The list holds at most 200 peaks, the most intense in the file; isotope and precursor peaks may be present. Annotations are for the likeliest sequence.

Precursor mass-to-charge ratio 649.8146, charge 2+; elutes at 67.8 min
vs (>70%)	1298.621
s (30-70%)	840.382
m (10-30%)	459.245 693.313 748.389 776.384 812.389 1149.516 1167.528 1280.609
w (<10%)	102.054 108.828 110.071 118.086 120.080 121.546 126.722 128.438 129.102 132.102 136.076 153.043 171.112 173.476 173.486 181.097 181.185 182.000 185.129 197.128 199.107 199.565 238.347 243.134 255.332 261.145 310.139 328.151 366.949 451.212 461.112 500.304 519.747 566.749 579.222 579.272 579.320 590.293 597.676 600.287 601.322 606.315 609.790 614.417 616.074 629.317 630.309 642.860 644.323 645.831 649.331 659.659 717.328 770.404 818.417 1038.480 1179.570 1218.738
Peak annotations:
102.054: immonium E
120.080: immonium F
132.102: y1
243.134: y2-H2O
261.145: y2
310.139: int. PTE-H2O
328.151: int. PTE
451.212: b3
459.245: y4
519.747: b8++
579.272: b4
606.315: y5
629.317: b5-CH4SO
693.313: b5
776.384: b6-CH4SO
812.389: a6
840.382: b6
1038.480: b8
1149.516: b9-H2O
1167.528: b9
1298.621: prec
Putative peptide: RM(+15.99)FQNFPTEL (prob. 0.99)
Elemental formula: C58H87N15O17S
Calculated mass: 1297.6125 Da
Mass error: +1.6 ppm
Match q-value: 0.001
Taxon: Homo sapiens

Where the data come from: Species of origin: Homo sapiens. Conditions of this sample: run type: fraction series; strain: SK-N-MC expressing HLA-A*02:01; material: cells; health: Ewing sarcoma; treatment: untreated; extract: HLA class I peptides (bb7.2 immunoprecipitation); fraction: 9. The workflow contained no protease digestion step. Note that the instrument was Orbitrap Fusion.